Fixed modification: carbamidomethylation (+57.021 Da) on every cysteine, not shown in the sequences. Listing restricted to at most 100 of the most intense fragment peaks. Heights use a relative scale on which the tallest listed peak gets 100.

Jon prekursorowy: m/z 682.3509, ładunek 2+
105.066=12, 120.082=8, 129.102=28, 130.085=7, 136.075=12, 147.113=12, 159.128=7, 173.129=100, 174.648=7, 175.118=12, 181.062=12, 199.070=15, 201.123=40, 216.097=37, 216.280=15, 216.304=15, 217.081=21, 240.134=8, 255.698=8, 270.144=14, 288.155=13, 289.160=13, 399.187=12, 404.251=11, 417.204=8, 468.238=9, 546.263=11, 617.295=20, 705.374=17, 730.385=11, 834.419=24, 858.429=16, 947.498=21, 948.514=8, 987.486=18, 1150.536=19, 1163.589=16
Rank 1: SLSEIETAEKEK (almost certain)
Modifications: none
Mass error: -0.4 ppm
Matched intensity: 56%
Source protein: Uncharacterized protein (H312_00333, A0A059F525)
Protein positions: 245-256
Precursor neutral mass: 1362.687 Da
Order not shown by the fragments: S1-L2, T7-E9, K10-E11
Peaks accounted for:
m/z 129.102: y1-H2O
m/z 130.085: y1-NH3
m/z 147.113: y1
m/z 173.129: a2
m/z 199.070: internal-SE-H2O
m/z 201.123: b2
m/z 217.081: internal-SE
m/z 270.144: b3-H2O
m/z 288.155: b3
m/z 399.187: b4-H2O
m/z 404.251: y3
m/z 417.204: b4
m/z 705.374: y6
m/z 834.419: y7
m/z 947.498: y8
m/z 1163.589: y10

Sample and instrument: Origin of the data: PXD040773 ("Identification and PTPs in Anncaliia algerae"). Sample: Anncaliia algerae. The study sought new polar tube proteins of the microsporidian Anncaliia algerae. Polar tubes were purified from germinated spores, and their proteins were extracted in three ways (total extract, SDS extract, and sequential SDS then DTT extract) and identified by LC-MS/MS. Protease: trypsin. Instrument: Q Exactive HF (fragmentation by HCD).